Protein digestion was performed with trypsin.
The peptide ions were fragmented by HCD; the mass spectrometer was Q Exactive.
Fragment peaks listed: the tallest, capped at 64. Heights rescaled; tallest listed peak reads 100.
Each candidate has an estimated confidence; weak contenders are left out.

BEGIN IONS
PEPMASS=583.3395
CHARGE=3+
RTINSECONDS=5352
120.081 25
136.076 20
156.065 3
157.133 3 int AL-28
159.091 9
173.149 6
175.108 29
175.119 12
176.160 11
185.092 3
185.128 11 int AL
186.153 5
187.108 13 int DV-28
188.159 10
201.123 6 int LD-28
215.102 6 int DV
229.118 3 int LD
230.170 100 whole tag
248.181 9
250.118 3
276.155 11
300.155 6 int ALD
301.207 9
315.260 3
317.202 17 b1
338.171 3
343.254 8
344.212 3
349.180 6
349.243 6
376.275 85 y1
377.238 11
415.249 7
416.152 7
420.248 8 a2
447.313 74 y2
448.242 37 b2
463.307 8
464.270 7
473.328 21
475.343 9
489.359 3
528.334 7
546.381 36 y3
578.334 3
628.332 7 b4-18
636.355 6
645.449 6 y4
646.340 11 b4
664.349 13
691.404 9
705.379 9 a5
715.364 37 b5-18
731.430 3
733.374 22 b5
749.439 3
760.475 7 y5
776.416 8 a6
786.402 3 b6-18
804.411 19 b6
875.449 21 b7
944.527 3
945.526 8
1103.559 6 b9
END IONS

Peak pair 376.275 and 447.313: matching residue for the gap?
The spacing comes out at 71.038. That corresponds to alanine (A), residue mass 71.037.

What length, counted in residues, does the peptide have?
The peptide has 13 residues.

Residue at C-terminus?
It is lysine (K).

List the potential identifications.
{"(+229.16)-SMPTSAALDVVAK(+229.16)": "99%"}

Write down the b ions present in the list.
b1, b2, b4, b5, b6, b7 and b9.